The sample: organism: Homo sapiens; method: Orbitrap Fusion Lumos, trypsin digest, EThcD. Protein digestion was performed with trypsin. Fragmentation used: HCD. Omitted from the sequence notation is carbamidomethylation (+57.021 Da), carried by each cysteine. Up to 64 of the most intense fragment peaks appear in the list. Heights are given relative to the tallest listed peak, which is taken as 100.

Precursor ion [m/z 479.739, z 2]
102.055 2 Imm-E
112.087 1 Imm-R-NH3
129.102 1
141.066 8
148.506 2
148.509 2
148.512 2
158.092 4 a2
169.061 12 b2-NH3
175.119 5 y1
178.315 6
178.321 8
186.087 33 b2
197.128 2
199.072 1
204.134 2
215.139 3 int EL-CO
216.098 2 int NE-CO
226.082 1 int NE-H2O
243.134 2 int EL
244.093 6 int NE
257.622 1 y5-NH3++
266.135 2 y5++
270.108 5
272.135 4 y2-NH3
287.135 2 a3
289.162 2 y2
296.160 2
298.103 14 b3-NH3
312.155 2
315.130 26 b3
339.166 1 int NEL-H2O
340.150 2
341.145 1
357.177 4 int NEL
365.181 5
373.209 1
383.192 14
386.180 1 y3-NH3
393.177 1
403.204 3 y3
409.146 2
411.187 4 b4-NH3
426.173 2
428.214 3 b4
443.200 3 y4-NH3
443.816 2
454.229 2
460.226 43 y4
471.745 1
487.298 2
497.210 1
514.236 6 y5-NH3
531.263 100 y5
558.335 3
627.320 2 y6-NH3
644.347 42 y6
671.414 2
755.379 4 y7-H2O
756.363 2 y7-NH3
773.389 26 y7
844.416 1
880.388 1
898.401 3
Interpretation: ANELAGNNR [99%]
Monoisotopic mass: 957.4628 Da
Matched intensity: 80%
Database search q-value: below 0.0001
Measured neutral mass: 957.463 Da